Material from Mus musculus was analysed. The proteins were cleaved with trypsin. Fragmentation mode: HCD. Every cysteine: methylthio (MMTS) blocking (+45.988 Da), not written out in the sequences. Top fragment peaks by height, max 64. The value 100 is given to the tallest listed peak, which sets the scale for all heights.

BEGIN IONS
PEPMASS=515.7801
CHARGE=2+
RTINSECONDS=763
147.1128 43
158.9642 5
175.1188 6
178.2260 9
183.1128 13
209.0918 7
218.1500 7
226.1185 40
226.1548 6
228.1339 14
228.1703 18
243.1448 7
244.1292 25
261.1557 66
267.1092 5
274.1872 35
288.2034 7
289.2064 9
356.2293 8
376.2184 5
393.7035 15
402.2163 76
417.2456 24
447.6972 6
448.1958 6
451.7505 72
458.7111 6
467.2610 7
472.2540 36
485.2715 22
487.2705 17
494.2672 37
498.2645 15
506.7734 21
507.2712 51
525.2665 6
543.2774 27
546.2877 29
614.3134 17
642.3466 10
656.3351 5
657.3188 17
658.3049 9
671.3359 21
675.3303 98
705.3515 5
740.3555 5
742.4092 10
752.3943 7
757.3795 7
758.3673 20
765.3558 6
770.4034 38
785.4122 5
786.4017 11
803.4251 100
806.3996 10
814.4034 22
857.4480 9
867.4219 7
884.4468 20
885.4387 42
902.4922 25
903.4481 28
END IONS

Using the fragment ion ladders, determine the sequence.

The 2+ precursor at m/z 515.7801 corresponds to a neutral mass of 1029.546 Da.

Starting from water plus a proton (19.018), the y series reads from the C-terminus:
y1 147.1128: +128.0950 = K
y2 261.1557: +114.0429 = N
y(n) 417.2456: +156.0899 = maybe R, or G + V; order not shown
y(n) 546.2877: +129.0421 = E
y(n) 675.3303: +129.0426 = E
y(n) 803.4251: +128.0948 = K
y(n) 902.4922: +99.0671 = V
Subtracting the last y ion from MH+: 128.06 = maybe Q, or A + G; order not shown

The b ladder begins at 1.007 (a proton) and is read from the N-terminus:
b(n) 228.1339: +227.1266 = maybe A + R, or L/I + N, or Q + V; order not shown
b(n) 356.2293: +128.0954 = K
b(n) 485.2715: +129.0422 = E
b(n) 614.3134: +129.0419 = E
b(n) 671.3359: +57.0225 = G
b(n) 770.4034: +99.0675 = V
b(n) 884.4468: +114.0434 = N
The last b ion falls 128.10 short of MH+ minus water, which corresponds to K

What the steps support is <gap 128.06>VKEEGVNK; they leave the rest open.

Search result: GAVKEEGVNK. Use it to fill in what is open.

The gap of 128.06 is GA, calculated 128.059.
Its calculated mass is 1029.545 Da, and the precursor gives 1029.546.

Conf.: 99%
Ions assigned: 147.11 y1; 228.13 b3; 228.17 VK internal; 243.14 y2-H2O; 244.13 y2-NH3; 261.16 y2; 356.23 b4; 393.70 y7-NH3++; 402.22 y7++; 417.25 y4; 451.75 y8++; 467.26 b5-H2O; 485.27 b5; 487.27 y9++; 506.77 precursor-H2O++; 507.27 precursor-NH3++; 546.29 y5; 614.31 b6; 657.32 y6-H2O; 658.30 y6-NH3; 671.34 b7; 675.33 y6; 742.41 a8; 752.39 b8-H2O; 770.40 b8; 785.41 y7-H2O; 786.40 y7-NH3; 803.43 y7; 867.42 b9-NH3; 884.45 b9; 902.49 y8